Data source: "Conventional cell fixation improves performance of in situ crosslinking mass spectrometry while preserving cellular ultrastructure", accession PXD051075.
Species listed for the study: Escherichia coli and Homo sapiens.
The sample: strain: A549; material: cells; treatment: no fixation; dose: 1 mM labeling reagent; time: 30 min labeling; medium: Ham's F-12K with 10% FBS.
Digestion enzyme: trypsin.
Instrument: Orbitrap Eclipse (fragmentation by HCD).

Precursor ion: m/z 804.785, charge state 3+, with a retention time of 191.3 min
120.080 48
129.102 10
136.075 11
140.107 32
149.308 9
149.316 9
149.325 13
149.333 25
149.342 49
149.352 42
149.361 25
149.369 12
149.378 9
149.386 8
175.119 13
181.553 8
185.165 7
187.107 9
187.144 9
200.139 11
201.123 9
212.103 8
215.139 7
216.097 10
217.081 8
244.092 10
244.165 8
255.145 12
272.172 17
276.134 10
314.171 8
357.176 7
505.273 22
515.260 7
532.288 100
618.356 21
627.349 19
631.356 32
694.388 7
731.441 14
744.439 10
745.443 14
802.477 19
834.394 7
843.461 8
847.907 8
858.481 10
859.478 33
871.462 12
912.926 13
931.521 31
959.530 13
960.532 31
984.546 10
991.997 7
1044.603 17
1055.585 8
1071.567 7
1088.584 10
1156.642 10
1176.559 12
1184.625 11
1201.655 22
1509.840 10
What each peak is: 175.12 y1; 505.27 y4; 618.36 y5; 731.44 y6; 802.48 y7; 871.46 b9; 931.52 y8; 984.55 b10; 1044.60 y9; 1055.59 b11; 1184.63 b12
Hits:
1. LRSGGTEGLLAEK(+56.03)LEALITQTR (0.90)
Mods: propionylation on K13
Intensity explained: 17%
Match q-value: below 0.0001
Protein match: Signal recognition particle subunit SRP68 (SRP68, Q9UHB9)
Protein's organism: Homo sapiens
Precursor neutral mass: 2411.333 Da
Order taken from the database: L1-L9, T19-T21